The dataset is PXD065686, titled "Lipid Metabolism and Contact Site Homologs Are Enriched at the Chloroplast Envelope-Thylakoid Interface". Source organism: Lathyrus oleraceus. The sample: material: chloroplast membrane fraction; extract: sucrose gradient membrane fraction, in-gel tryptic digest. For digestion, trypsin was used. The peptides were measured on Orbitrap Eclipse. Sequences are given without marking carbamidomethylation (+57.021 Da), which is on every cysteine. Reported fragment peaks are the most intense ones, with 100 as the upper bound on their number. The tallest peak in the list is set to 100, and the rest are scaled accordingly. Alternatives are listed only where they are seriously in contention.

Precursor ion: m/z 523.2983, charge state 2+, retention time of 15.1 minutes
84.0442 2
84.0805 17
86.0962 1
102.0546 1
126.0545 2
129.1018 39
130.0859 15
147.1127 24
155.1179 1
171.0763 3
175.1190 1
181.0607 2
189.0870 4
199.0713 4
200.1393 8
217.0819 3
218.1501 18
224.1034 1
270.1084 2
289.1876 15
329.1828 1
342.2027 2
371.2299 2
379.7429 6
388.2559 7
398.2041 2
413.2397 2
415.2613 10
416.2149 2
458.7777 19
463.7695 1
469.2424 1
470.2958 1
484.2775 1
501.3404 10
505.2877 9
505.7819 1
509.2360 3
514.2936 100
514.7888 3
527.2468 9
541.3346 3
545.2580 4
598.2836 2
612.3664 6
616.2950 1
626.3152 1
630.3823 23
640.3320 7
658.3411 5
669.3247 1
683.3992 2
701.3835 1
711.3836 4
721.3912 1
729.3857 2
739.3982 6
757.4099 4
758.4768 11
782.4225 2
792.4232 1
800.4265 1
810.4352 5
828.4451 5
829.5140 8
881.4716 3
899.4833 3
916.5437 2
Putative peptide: ESAKEIVAAK - very strong
Theoretical neutral mass: 1044.5815 Da
Mass error: +0.5 ppm
Bond coverage: 9 of 9
Source protein: 16 kDa subunit of oxygen evolving system of photosystem II (psbQ, Q7Y1T5)
Assigned peaks:
| m/z | ion |
|---|---|
| 514.2936 | parent-H2O^2+ |
| 129.1018 | y1-H2O |
| 147.1127 | y1 |
| 630.3823 | y6 |
| 458.7777 | y9^2+ |
| 218.1501 | y2 |
| 84.0805 | K-NH3 immonium |
| 130.0859 | y1-NH3 |
| 289.1876 | y3 |
| 758.4768 | y7 |
| 415.2613 | y8^2+ |
| 501.3404 | y5 |
| 527.2468 | b5-H2O |
| 200.1393 | y2-H2O |
| 829.5140 | y8 |
| 640.3320 | b6-H2O |
| 388.2559 | y4 |
| 379.7429 | y7^2+ |
| 739.3982 | b7-H2O |
| 612.3664 | y6-H2O |
| 810.4352 | b8-H2O |
| 828.4451 | b8 |
| 658.3411 | b6 |
| 199.0713 | b2-H2O |
| 545.2580 | b5 |
| 757.4099 | b7 |
| 189.0870 | a2 |
| 899.4833 | b9 |
| 881.4716 | b9-H2O |
| 514.7888 | parent-NH3^2+ |
| 217.0819 | b2 |
| 270.1084 | b3-H2O |
| 371.2299 | y4-NH3 |
| 398.2041 | b4-H2O |
| 416.2149 | b4 |
| 342.2027 | EIV internal |
| 84.0442 | E-H2O immonium |
| 916.5437 | y9 |
| 413.2397 | EIVA internal |
| 102.0546 | a1 |
| 86.0962 | L/I immonium |
| 470.2958 | KEIV internal |
| 329.1828 | AKE internal |